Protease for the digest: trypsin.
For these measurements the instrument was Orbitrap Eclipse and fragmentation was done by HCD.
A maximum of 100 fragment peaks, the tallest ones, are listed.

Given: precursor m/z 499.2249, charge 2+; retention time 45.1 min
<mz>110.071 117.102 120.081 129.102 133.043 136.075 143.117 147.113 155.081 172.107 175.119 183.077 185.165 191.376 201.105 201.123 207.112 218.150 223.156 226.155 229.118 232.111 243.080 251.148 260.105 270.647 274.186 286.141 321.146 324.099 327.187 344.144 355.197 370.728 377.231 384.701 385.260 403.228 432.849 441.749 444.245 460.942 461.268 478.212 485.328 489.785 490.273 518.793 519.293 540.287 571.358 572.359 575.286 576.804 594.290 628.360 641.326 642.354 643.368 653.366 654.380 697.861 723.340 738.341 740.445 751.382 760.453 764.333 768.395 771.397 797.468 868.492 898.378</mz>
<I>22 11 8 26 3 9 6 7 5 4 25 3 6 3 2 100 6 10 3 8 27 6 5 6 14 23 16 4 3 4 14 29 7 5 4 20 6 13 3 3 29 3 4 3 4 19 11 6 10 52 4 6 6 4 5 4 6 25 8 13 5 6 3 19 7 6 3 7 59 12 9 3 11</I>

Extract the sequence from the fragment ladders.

For the precursor at m/z 499.2249 in charge state 2+, the neutral mass is 996.435 Da.

y ladder (C-terminus first), start = water + proton (19.018):
y1 147.113: +128.095 = K
y2 218.150: +71.037 = A
y4 444.245: +226.095 = possibly E + P (order not shown)
y5 575.286: +131.041 = M
y6 738.341: +163.055 = Y
y7 898.378: +160.037 = C(+57.02)
Mass difference, last y ion to MH+: 99.06 = V

That gives VC(cam)YM{226.095}AK; these steps do not settle the rest.

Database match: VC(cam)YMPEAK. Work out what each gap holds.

Gap 226.095 -> PE (226.095)
The whole peptide comes to 996.441 Da, against 996.435 measured.

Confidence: 0.99
Matched peaks: {"y1 +K": 147.113, "y2 +A": 218.150, "y4 +PE": 444.245, "y5 +M": 575.286, "y6 +Y": 738.341, "y7 +C(cam)": 898.378, "b2 +VC(cam)": 260.105, "y1-H2O": 129.102, "y2-NH3": 201.123, "a2": 232.111, "Imm-C(cam)": 133.043, "Imm-Y": 136.075}